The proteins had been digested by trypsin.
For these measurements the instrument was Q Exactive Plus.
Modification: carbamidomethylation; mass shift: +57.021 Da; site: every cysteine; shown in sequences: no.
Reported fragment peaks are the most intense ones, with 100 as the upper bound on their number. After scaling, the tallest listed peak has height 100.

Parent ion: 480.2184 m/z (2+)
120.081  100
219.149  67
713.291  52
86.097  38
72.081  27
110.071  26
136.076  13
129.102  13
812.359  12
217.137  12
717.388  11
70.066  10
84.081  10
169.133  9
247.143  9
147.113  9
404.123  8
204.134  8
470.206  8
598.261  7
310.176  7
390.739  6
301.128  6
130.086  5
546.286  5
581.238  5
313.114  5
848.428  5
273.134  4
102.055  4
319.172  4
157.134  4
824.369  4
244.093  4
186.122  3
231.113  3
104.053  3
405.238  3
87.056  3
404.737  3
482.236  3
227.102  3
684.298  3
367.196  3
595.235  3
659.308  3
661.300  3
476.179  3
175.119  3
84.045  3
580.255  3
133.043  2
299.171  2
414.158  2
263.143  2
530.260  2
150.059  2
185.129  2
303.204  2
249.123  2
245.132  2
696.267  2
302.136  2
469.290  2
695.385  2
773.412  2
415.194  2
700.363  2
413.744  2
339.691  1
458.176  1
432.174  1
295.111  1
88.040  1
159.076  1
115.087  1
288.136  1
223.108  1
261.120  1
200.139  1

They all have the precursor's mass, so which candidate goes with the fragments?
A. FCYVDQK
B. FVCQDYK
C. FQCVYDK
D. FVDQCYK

Final answer: D, FVDQCYK.

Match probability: 99%
Ions assigned:
72.081 imm V
84.045 imm Q-NH3
84.081 imm K-NH3
88.040 imm D
120.081 imm F
129.102 y1-H2O
130.086 y1-NH3
133.043 imm C(cam)
136.076 imm Y
147.113 y1
219.149 a2
244.093 int. DQ
247.143 b2
310.176 y2
404.123 int. DQC
470.206 y3
580.255 y4-H2O
581.238 y4-NH3
598.261 y4
696.267 y5-NH3
713.291 y5
812.359 y6
Looks chimeric with: HYMYYGK (2+, m/z 481.22): y2 204.134, b2 301.128, y3 367.196, y4 530.260, b4 595.235, y5 661.300, y6 824.369